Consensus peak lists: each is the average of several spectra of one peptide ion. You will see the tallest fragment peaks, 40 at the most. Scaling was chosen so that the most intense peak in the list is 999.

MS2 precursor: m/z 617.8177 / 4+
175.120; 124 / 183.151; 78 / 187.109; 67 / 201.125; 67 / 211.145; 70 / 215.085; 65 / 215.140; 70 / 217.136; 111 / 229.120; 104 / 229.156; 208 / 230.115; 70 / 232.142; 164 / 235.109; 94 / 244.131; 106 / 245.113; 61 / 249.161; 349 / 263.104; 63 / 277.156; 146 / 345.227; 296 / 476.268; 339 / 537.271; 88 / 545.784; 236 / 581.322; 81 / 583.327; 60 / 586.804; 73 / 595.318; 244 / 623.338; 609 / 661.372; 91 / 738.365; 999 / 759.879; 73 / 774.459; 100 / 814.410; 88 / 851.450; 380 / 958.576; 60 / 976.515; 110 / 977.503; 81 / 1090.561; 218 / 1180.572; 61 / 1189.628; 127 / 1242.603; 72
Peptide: LYGDKLTNANVVDDVIDFMLGR
Estimated confidence: near certain, 99%
PTMs: none | Bonds covered: 13 of 21
Assignments: 175.120 [y1] | 232.142 [y2] | 345.227 [y3] | 476.268 [y4] | 623.338 [y5] | 738.365 [y6] | 851.450 [y7] | 1180.572 [y10] | 277.156 [b2] | 976.515 [b9] | 1090.561 [b10] | 545.784 [b10^2] | 1189.628 [b11] | 595.318 [b11^2] | 759.879 [b14^2] | 537.271 [b10-NH3^2] | 586.804 [b11-NH3^2] | 249.161 [a2] | 201.125 [internal-ID-CO] | 215.140 [internal-LT] | 229.120 [internal-ID] | 235.109 [internal-DF-CO] | 244.131 [internal-DK] | 263.104 [internal-DF] | 977.503 [b9+i]

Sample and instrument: The origin of the sample is Escherichia coli. MS/MS fragmentation: HCD.